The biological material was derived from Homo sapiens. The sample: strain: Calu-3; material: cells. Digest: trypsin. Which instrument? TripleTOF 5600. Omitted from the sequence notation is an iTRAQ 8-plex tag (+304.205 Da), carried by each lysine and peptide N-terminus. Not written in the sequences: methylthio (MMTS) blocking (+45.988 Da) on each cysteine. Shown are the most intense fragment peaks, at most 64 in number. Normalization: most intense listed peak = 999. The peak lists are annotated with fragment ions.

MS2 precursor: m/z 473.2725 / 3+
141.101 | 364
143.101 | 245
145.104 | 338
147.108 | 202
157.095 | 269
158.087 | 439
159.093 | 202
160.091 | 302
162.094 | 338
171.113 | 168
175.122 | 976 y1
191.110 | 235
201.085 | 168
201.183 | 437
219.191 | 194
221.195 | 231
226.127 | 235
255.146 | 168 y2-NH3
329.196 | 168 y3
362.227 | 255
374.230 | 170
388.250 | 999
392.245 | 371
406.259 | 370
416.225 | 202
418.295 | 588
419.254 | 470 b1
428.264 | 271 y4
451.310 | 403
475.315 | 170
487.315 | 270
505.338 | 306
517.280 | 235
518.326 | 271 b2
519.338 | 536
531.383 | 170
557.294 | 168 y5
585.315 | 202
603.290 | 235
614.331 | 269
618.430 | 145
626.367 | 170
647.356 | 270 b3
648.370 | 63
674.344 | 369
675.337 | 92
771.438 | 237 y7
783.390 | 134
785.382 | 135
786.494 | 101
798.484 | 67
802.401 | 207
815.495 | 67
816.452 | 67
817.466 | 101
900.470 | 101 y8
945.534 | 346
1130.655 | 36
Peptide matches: {"NVELTEVGPR": "75%", "TLPQAEALDR": "15%"}
More than one sequence is compatible with the scan.
Precursor neutral mass: 1416.796 Da